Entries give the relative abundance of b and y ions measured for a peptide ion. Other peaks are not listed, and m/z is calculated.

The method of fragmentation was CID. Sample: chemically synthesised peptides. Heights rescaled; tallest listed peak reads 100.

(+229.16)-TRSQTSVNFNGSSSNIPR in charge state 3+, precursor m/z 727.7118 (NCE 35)
244.163/2% <b2^2>
272.172/22% <y2>
287.679/3% <b3^2>
331.218/3% <b1>
351.708/3% <b4^2>
380.701/1% <y7^2>
385.256/7% <y3>
402.232/6% <b5^2>
445.748/30% <b6^2>
466.233/3% <y9^2>
487.319/4% <b2>
495.283/28% <b7^2>
499.299/9% <y4>
539.767/4% <y10^2>
552.304/100% <b8^2>
574.351/2% <b3>
586.331/18% <y5>
596.789/2% <y11^2>
625.838/65% <b9^2>
646.323/2% <y12^2>
673.363/43% <y6>
682.860/92% <b10^2>
689.839/4% <y13^2>
702.410/12% <b4>
711.370/35% <b11^2>
740.363/5% <y14^2>
754.886/13% <b12^2>
760.395/28% <y7>
798.402/12% <b13^2>
803.457/3% <b5>
804.392/3% <y15^2>
817.416/87% <y8>
841.918/7% <b14^2>
890.489/42% <b6>
898.940/88% <b15^2>
925.959/4% <y17^2>
931.459/76% <y9>
955.482/41% <b16^2>
989.558/17% <b7>
1004.008/20% <b17^2>
1078.528/30% <y10>
1103.601/23% <b8>
1192.571/24% <y11>
1250.669/5% <b9>
1291.639/3% <y12>
1364.712/1% <b10>
1378.671/3% <y13>
1479.719/1% <y14>

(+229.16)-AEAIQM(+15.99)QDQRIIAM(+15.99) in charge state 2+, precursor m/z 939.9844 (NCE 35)
430.250/15% <b2>
501.287/8% <b3>
614.371/15% <b4>
708.859/15% <b10^2>
742.430/15% <b5>
747.418/69% <y6>
765.401/31% <b11^2>
789.884/31% <y13^2>
821.943/100% <b12^2>
857.461/69% <b13^2>
862.445/8% <y7>
1132.551/69% <b8>

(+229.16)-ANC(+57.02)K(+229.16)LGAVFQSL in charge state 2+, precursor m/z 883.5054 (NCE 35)
301.207/2% <b1>
347.193/1% <y3>
415.250/2% <b2>
551.826/6% <b6^2>
575.281/2% <b3>
587.344/35% <b7^2>
593.329/1% <y5>
596.369/2% <y9^2>
636.879/41% <b8^2>
664.366/1% <y6>
676.384/1% <y10^2>
710.413/28% <b9^2>
721.388/1% <y7>
733.405/2% <y11^2>
774.442/100% <b10^2>
817.958/98% <b11^2>
932.539/4% <b4>
1045.623/8% <b5>
1102.644/3% <b6>
1173.681/9% <b7>
1191.730/2% <y9>
1272.750/9% <b8>
1351.760/1% <y10>
1419.818/6% <b9>
1465.803/3% <y11>

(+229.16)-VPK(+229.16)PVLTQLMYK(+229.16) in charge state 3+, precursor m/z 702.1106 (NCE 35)
329.239/19% <b1>
376.276/12% <y1>
392.278/4% <b3^2>
456.265/7% <y5^2>
490.339/11% <b5^2>
539.339/20% <y2>
546.881/11% <b6^2>
597.405/12% <b7^2>
661.434/32% <b8^2>
670.380/29% <y3>
717.976/14% <b9^2>
783.549/31% <b3>
865.028/4% <b11^2>
880.602/3% <b4>
888.547/100% <y11^2>
911.522/5% <y5>
979.670/2% <b5>
1012.570/10% <y6>
1092.755/2% <b6>
1125.654/4% <y7>
1321.775/8% <y9>

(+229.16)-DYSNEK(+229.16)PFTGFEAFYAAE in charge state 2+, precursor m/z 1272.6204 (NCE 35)
508.260/2% <b2>
595.292/2% <b3>
709.335/3% <b4>
770.906/6% <b9^2>
799.417/6% <b10^2>
838.378/10% <b5>
872.951/12% <b11^2>
937.472/46% <b12^2>
972.991/68% <b13^2>
1004.436/1% <y9>
1046.525/100% <b14^2>
1105.484/2% <y10>
1128.057/87% <b15^2>
1163.575/92% <b16^2>
1195.636/33% <b6>
1199.094/56% <b17^2>
1349.605/6% <y12>
1439.757/6% <b8>
1540.805/3% <b9>
1597.826/2% <b10>
1706.863/4% <y13>
1744.895/2% <b11>
1873.937/2% <b12>
1944.974/2% <b13>

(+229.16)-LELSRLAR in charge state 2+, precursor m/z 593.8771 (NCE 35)
175.119/33% <y1>
343.254/33% <b1>
359.240/22% <y3>
414.761/22% <b5^2>
471.303/22% <b6^2>
472.297/100% <b2>
506.821/67% <b7^2>
515.341/67% <y4>
602.373/22% <y5>
672.413/11% <b4>
715.457/56% <y6>
828.514/33% <b5>
844.500/22% <y7>
1012.635/100% <b7>

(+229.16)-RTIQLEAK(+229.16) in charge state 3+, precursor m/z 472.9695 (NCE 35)
193.639/2% <b1^2>
224.160/4% <y2^2>
244.163/13% <b2^2>
288.681/2% <y3^2>
300.705/8% <b3^2>
345.223/6% <y4^2>
364.734/55% <b4^2>
376.276/58% <y1>
386.271/6% <b1>
409.253/6% <y5^2>
421.276/64% <b5^2>
447.313/100% <y2>
465.795/19% <y6^2>
485.798/70% <b6^2>
487.319/15% <b2>
516.319/6% <y7^2>
521.316/23% <b7^2>
576.355/68% <y3>
600.403/21% <b3>
689.440/28% <y4>
728.462/6% <b4>
817.498/2% <y5>
841.546/4% <b5>
930.582/9% <y6>
970.588/4% <b6>
1041.625/2% <b7>